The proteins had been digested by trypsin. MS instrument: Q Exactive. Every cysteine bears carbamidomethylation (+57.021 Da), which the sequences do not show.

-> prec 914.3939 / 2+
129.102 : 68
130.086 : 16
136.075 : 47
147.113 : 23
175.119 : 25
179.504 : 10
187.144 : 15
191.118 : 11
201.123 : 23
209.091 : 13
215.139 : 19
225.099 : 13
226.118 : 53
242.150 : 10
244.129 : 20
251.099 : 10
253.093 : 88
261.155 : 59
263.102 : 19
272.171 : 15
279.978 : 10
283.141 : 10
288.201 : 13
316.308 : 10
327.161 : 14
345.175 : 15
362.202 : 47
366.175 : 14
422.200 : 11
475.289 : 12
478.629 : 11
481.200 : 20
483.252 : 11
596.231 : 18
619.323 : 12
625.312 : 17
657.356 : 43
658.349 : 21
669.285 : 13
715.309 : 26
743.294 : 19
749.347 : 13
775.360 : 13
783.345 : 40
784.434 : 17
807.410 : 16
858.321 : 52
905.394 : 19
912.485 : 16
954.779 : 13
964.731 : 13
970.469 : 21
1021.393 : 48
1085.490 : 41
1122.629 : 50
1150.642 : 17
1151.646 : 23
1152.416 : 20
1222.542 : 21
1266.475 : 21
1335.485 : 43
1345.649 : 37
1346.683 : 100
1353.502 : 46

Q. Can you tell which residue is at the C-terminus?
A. Residue: lysine (K).

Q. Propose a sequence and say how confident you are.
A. {"FDIDDHDYMNSLTNK": 0.99}

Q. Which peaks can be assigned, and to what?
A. 129.10 = y1-18, 130.09 = y1-17, 136.08 = Y immonium, 147.11 = y1, 187.14 = LT-28 internal, 201.12 = SL internal, 215.14 = LT internal, 225.10 = DH-28 internal, 244.13 = y2-17, 253.09 = DH internal, 261.16 = y2, 263.10 = b2, 345.18 = y3-17, 362.20 = y3, 475.29 = y4, 481.20 = IDDH internal, 658.35 = y6-18, 669.29 = y11(2+), 743.29 = b6, 783.35 = y13(2+), 807.41 = y7, 858.32 = b7, 905.39 = parent-18(2+), 970.47 = y8, 1021.39 = b8, 1085.49 = y9, 1152.42 = b9, 1222.54 = y10, 1266.48 = b10, 1335.49 = b11-18, 1353.50 = b11

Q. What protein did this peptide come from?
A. 1-phosphatidylinositol-5-phosphate 4-kinase (MEDL_59302, A0A8S3UTM7), residues 94 to 108.

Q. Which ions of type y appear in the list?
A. y1, y2, y3, y4, y7, y8, y9, y10, y11 and y13.

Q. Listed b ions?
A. b2, b6, b7, b8, b9, b10 and b11.